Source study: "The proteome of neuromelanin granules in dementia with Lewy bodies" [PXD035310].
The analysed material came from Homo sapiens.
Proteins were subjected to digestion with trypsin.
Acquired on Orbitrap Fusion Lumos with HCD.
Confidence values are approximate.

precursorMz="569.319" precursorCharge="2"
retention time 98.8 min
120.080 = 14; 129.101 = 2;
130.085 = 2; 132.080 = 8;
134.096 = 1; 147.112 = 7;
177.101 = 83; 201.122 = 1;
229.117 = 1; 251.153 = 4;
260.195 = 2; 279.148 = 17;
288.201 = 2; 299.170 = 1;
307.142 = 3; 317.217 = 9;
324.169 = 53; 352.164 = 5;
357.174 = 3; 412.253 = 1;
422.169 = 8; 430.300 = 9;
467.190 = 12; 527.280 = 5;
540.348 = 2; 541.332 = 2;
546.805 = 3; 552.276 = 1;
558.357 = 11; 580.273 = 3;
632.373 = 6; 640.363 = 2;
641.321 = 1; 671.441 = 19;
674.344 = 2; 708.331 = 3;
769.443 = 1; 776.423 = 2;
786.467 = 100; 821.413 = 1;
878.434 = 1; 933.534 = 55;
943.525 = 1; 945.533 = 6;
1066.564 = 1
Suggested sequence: [Carbamidomethyl]-FFDIQLGIK
P(correct): 80%
Neutral mass: 1136.623 Da
Identified fragments:
120.080  imm. F
129.101  y1-H2O
130.085  y1-NH3
147.112  y1
177.101  a1
201.122  int(DI-CO)
229.117  int(DI)
260.195  y2
299.170  int(QLG)
317.217  y3
324.169  a2
352.164  b2
357.174  int(DIQ)
412.253  int(IQLG)
430.300  y4
467.190  b3
541.332  y5-NH3
552.276  a4
558.357  y5
580.273  b4
671.441  y6
708.331  b5
769.443  y7-NH3
786.467  y7
821.413  b6
878.434  b7
933.534  y8